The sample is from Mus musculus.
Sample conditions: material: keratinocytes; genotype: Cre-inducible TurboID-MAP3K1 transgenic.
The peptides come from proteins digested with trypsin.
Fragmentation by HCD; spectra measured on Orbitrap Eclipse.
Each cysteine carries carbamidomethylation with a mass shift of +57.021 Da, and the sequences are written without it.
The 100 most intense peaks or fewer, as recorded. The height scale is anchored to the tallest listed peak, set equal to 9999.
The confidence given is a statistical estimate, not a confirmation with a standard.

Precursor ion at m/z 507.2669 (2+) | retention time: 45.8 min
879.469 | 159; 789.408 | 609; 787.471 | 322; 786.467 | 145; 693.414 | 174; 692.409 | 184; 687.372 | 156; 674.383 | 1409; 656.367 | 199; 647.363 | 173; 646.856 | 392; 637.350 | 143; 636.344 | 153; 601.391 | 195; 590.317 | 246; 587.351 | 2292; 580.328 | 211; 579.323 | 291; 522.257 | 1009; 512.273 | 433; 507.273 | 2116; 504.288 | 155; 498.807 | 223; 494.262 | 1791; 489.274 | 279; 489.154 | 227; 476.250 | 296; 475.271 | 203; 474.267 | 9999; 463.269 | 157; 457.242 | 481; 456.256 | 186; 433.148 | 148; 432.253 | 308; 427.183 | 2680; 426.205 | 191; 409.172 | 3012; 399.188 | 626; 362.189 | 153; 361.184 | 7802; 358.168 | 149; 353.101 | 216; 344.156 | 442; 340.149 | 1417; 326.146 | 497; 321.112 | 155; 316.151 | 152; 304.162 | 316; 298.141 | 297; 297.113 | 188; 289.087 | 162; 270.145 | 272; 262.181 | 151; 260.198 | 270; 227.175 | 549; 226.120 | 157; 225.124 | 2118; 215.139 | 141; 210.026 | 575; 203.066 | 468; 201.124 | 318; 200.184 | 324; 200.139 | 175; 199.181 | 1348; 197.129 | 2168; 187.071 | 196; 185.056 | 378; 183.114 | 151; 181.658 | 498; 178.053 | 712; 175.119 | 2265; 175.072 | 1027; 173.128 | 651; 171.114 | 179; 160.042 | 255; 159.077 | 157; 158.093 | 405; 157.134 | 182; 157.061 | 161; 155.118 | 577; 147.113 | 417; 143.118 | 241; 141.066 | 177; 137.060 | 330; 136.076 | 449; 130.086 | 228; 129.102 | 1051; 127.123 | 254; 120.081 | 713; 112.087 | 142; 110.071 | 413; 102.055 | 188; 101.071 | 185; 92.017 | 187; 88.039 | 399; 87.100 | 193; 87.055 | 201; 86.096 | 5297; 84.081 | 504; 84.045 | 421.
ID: [Gln->pyro-Glu]-QLDSIIGER
Estimated confidence: about even
Other contenders: [Gln->pyro-Glu]-QLDSLLGER, about even
Observed mass: 1012.519 Da
Annotated peaks for the first candidate: 84.045 [a1], 86.096 [Imm-L/I], 87.100 [Imm-L/I isotope], 88.039 [Imm-D], 101.071 [Imm-Q], 102.055 [Imm-E], 112.087 [Imm-R-NH3], 143.118 [internal IG-CO], 158.093 [y1-NH3], 159.077 [internal GE-CO], 171.114 [internal IG], 173.128 [internal SI-CO], 175.072 [internal DS-CO], 175.119 [y1], 183.114 [internal SI-H2O], 185.056 [internal DS-H2O], 187.071 [internal GE], 197.129 [a2], 199.181 [internal II-CO], 200.184 [internal II-CO isotope], 201.124 [internal SI], 203.066 [internal DS], 225.124 [b2], 227.175 [internal II], 298.141 [internal LDS-H2O], 304.162 [y2], 316.151 [internal LDS], 340.149 [b3], 344.156 [y3-NH3], 361.184 [y3], 362.189 [y3 isotope], 399.188 [a4], 409.172 [b4-H2O], 427.183 [b4], 456.256 [y4-H2O], 457.242 [y4-NH3], 474.267 [y4], 475.271 [y4 isotope], 522.257 [b5-H2O], 587.351 [y5], 656.367 [y6-H2O], 674.383 [y6], 789.408 [y7]